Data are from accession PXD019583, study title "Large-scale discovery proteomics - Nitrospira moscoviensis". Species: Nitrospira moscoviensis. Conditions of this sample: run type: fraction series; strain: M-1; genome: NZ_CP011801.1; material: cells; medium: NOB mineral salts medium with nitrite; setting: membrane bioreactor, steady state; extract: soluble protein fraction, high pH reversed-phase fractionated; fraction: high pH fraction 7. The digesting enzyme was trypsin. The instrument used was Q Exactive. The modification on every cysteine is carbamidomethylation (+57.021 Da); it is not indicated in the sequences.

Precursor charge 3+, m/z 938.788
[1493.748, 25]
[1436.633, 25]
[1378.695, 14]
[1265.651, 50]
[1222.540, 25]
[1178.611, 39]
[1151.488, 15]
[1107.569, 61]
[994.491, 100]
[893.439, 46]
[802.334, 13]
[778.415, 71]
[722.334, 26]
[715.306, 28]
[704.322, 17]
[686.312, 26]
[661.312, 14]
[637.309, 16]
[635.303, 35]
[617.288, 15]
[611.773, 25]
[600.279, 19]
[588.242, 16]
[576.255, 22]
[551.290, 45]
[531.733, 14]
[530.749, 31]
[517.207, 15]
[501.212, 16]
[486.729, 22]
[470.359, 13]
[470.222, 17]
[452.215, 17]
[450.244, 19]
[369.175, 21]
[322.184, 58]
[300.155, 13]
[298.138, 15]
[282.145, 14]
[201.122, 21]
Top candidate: PTTSTFSPTCAAVDLSALTDNLTQFR, 0.99
Molecular formula: C121H192N32O43S; Calculated monoisotopic mass: 2813.3542 Da; Backbone bonds with an ion: 16 of 25; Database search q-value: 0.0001; From protein: Alanine racemase (alr, A0A0K2GBC5); Position in protein: 2-27; Taxon: Nitrospira moscoviensis; Observed mass: 2813.342 Da; Order not shown by the fragments: P1-T3, S4-F6, P8-A11, N21-L22, F25-R26
Identified fragments:
[1493.748, 25] y13
[1436.633, 25] b14
[1378.695, 14] ?
[1265.651, 50] y11
[1222.540, 25] b12
[1178.611, 39] y10
[1151.488, 15] b11
[1107.569, 61] y9
[994.491, 100] y8
[893.439, 46] y7
[802.334, 13] ?
[778.415, 71] y6
[722.334, 26] b7
[715.306, 28] ?
[704.322, 17] b7-H2O
[686.312, 26] ?
[661.312, 14] ?
[637.309, 16] ?
[635.303, 35] b6
[617.288, 15] b6-H2O
[611.773, 25] ?
[600.279, 19] int(PTCAAV)
[588.242, 16] ?
[576.255, 22] ?
[551.290, 45] y4
[531.733, 14] ?
[530.749, 31] ?
[517.207, 15] ?
[501.212, 16] int(PTCAA)
[486.729, 22] ?
[470.359, 13] ?
[470.222, 17] b5-H2O
[452.215, 17] ?
[450.244, 19] y3
[369.175, 21] b4-H2O
[322.184, 58] y2
[300.155, 13] b3
[298.138, 15] ?
[282.145, 14] b3-H2O
[201.122, 21] int(LS)